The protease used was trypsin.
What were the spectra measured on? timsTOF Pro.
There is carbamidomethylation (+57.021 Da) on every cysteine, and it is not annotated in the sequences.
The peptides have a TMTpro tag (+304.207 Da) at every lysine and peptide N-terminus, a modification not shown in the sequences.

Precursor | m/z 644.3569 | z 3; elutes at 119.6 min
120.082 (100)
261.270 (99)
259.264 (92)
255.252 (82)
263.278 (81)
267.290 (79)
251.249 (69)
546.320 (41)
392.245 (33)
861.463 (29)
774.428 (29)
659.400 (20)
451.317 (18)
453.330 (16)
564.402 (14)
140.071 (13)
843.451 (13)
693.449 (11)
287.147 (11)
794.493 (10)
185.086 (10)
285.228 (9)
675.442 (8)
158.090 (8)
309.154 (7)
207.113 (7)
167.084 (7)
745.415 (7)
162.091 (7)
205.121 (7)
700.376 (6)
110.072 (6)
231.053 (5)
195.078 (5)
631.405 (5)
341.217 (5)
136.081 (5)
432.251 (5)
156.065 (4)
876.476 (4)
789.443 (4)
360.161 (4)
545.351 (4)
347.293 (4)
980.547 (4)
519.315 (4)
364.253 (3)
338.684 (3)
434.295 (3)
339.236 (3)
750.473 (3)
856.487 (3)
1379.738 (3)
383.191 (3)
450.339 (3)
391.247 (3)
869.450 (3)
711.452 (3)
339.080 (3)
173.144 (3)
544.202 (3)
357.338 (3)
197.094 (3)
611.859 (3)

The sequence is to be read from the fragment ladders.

Precursor m/z 644.3569 at 3+ works out to 1930.049 Da neutral mass.

y ladder, read from the C-terminal end, beginning with water plus a proton (19.018):
y1 451.317: +432.299 = K(+304.21)
y2 564.402: +113.085 = L/I
y3 693.449: +129.047 = E
y4 794.493: +101.044 = T
Delta mass, final y ion to intact peptide (MH+): 1136.56 = an unread stretch

From a start of one proton (1.007), the b ions read from the N-terminal end:
b1 392.245: +391.238 = S with the terminal +304.21
b3 546.320: +154.075 = a gap, perhaps G + P
b4 659.400: +113.080 = L/I
b5 774.428: +115.028 = D
b6 861.463: +87.035 = S

Between the cleavages of b 861.463 and y 794.493, by the precursor mass: 276.11 = a gap, perhaps E + F

Putting the steps together: S<gap 154.075>LDS<gap 276.11>TELK. This is not a full sequence. L is written for L/I.

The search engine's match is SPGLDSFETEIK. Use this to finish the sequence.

154.075 = PG (calculated 154.074)
276.11 = FE (calculated 276.111)
Peptide mass: 1930.054 Da (calculated).

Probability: 0.99
Fragment assignments:
120.08 → Imm-F
364.25 → a1
383.19 → int PGLD
392.25 → b1
434.30 → y1-NH3
451.32 → y1
546.32 → b3
564.40 → y2
631.41 → a4
659.40 → b4
675.44 → y3-H2O
693.45 → y3
774.43 → b5
794.49 → y4
843.45 → b6-H2O
861.46 → b6